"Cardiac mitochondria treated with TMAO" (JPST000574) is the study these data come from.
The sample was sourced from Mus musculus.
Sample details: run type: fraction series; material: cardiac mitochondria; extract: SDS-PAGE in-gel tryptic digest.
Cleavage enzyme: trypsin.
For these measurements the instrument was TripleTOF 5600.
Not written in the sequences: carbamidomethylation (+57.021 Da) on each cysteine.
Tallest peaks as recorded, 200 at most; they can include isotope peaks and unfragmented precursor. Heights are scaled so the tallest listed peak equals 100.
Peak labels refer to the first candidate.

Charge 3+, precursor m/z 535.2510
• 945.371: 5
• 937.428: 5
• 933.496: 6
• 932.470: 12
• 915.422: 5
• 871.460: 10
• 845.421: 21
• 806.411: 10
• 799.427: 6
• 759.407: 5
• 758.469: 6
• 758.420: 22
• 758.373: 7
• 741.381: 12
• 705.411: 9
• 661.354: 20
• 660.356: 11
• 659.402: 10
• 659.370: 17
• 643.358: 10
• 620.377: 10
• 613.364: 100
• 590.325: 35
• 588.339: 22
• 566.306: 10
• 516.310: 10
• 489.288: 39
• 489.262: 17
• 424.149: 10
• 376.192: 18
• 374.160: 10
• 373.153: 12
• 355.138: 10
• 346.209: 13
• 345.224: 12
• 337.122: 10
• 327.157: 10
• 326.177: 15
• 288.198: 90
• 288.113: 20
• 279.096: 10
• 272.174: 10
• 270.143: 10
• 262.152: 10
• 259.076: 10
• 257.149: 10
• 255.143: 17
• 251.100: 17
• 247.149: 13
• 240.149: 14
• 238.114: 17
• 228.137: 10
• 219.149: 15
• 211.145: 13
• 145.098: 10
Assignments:
145.098 a2
288.113 b3
288.198 y2
424.149 internal-FEM[Oxidation]
489.288 y4
588.339 y5
659.370 y6
806.411 y7
945.371 b8
Peptide candidates: {"TADYAFEM[Oxidation]AVSNIR": "90%"}
Mods: oxidation on M8
Calculated monoisotopic mass: 1602.7348 Da
Bonds covered: 6 of 13
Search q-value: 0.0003
Taxon: Mus musculus
Stretches of unproven order: T1-D3, Y4-E7, S11-N12, I13-R14